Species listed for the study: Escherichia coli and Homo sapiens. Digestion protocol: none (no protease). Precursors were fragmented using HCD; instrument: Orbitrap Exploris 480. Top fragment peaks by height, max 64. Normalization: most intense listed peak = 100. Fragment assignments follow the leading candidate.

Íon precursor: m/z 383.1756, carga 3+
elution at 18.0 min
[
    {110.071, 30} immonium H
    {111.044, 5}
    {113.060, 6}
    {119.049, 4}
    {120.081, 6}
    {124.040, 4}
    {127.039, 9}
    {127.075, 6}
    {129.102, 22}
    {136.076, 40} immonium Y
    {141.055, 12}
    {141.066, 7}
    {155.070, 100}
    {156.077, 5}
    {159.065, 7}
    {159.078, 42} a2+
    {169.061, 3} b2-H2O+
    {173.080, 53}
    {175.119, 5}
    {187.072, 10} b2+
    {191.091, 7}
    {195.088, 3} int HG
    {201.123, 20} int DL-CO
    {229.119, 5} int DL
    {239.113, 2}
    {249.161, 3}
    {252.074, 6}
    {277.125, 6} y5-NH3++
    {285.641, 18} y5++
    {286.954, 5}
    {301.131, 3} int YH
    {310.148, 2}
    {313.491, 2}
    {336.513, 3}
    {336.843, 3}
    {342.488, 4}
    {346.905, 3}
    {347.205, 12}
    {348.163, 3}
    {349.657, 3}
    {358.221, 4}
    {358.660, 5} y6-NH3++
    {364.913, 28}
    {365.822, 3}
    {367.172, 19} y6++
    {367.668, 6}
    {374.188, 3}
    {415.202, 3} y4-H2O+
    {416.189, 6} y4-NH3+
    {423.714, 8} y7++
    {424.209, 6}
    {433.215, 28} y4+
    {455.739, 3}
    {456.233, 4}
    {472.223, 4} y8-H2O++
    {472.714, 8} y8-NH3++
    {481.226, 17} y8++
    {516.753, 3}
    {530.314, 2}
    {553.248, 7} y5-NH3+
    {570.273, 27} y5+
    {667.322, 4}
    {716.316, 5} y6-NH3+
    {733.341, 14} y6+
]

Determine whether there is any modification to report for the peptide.
No, there is none to report.

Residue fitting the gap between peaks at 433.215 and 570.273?
Delta = 137.058; match: histidine (H) (residue mass 137.059).

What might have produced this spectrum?
DADLYHGRSN
Probability: 99%
Alternatives: n/a

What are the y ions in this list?
y4, y5, y6, y7 and y8.

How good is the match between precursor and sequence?
Taking 383.1757 as the calculated m/z, the error equals -0.4 ppm.